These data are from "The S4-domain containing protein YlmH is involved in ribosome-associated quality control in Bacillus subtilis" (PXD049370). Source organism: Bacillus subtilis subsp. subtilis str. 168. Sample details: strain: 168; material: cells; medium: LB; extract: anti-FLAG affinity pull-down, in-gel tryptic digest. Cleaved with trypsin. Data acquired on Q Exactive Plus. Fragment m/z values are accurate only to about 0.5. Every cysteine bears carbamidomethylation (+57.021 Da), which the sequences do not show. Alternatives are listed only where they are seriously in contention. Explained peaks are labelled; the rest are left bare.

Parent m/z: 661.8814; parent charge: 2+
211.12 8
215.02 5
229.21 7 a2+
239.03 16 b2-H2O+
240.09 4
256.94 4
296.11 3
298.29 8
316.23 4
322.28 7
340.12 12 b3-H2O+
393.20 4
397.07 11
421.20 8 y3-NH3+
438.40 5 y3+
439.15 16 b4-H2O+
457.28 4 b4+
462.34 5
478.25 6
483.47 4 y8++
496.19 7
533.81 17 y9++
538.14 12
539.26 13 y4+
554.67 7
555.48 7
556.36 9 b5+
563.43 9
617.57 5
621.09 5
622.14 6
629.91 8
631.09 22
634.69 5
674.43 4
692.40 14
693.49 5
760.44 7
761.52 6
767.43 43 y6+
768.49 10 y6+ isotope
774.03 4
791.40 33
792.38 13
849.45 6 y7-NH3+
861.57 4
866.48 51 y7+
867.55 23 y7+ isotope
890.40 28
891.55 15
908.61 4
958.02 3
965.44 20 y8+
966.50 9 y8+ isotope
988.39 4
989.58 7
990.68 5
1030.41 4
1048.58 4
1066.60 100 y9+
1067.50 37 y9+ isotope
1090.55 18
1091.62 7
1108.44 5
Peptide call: (+42.01)-TITVVVETYKK (0.65)